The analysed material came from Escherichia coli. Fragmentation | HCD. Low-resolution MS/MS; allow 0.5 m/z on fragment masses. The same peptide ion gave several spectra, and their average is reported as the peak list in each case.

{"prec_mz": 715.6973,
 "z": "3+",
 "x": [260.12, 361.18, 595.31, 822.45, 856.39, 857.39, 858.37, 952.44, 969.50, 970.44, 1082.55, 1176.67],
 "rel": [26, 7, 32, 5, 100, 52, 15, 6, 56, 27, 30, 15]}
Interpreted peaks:
m/z 260.12: b(2)
m/z 361.18: b(3)
m/z 595.31: y(5)
m/z 856.39: y(7)
m/z 857.39: y(7) isotope
m/z 952.44: y(8)-NH3
m/z 969.50: y(8)
m/z 970.44: y(8) isotope
m/z 1082.55: y(9)
m/z 1176.67: b(10)
Candidates, best first: {"MQTQKPTL(+6)ELLTC(cam)EGAYR": "90%"}
From protein: Anthranilate synthase component 1 (trpE, P00895)
Residues: 1-18
Taxon: Escherichia coli